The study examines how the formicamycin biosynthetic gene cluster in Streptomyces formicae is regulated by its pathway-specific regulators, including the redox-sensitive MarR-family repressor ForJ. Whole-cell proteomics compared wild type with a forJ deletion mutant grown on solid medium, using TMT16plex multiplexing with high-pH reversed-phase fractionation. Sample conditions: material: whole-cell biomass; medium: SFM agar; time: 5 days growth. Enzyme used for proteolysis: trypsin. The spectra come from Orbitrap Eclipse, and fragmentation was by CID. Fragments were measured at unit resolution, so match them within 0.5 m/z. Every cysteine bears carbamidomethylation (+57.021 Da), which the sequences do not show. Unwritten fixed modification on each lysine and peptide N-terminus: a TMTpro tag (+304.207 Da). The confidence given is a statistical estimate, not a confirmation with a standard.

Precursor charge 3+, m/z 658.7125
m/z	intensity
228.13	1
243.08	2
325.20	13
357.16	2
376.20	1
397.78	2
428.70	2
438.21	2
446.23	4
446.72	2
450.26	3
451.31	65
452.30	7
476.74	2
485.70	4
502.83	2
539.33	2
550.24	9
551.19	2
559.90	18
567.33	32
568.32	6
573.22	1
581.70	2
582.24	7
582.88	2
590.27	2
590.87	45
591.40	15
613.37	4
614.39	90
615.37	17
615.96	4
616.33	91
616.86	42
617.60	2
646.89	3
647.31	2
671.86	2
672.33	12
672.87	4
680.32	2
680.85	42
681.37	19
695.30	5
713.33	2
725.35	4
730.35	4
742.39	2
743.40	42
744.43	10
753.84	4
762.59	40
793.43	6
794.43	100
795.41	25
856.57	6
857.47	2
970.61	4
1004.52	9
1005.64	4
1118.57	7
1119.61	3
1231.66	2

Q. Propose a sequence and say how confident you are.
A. AFGDVPLNLEYK
Probability: 0.99
Other contenders: none

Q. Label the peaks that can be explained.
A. 794.43 -> b5+, 616.33 -> b9++, 614.39 -> y2+, 451.31 -> y1+, 590.87 -> y7++, 680.85 -> b10++, 743.40 -> y3+, 762.59 -> b11++, 795.41 -> b5+ 13C, 559.90 -> b8++, 615.37 -> y2+ 13C, 672.33 -> b10-H2O++ or b10-NH3++, 744.43 -> y3+ 13C, 1004.52 -> b7+, 1118.57 -> b8+, 452.30 -> y1+ 13C, 856.57 -> y4+, 695.30 -> b4+, 446.23 -> b6++, 970.61 -> y5+, 1005.64 -> b7+ 13C, 485.70 -> y5++, 725.35 -> y3-H2O+, 1119.61 -> b8+ 13C, 502.83 -> b7++, 857.47 -> y4+ 13C, 1231.66 -> b9+, 376.20 -> b1+

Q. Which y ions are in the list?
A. y1, y2, y3, y4, y5 and y7.